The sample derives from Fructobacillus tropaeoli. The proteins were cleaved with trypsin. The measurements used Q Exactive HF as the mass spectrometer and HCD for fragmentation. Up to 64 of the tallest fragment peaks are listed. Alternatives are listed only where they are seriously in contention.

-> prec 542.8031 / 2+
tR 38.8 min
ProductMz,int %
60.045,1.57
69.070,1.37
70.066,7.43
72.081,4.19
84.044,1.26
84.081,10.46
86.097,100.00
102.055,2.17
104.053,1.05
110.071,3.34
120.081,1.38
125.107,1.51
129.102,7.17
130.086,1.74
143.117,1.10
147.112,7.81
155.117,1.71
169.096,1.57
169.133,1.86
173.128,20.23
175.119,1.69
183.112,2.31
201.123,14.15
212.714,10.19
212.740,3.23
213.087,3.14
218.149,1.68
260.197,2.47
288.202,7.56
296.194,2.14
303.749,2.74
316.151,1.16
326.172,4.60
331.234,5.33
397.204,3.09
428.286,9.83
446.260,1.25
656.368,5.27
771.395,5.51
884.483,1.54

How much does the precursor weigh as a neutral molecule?
In daltons, 1083.592, from (m/z − 1.00728) × 2.

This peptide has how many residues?
The peptide is 10 residues long.

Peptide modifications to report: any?
No modification to report.

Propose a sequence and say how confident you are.
LSIDNNPALK
Assignment confidence: 0.99

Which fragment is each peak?
60.045: S immonium; 70.066: P immonium; 84.081: K-NH3 immonium; 86.097: L/I immonium; 129.102: y1-H2O; 130.086: y1-NH3; 147.112: y1; 169.096: int(PA); 173.128: a2; 183.112: b2-H2O; 201.123: b2; 260.197: y2; 296.194: b3-H2O; 316.151: int(SID); 331.234: y3; 428.286: y4; 656.368: y6; 771.395: y7; 884.483: y8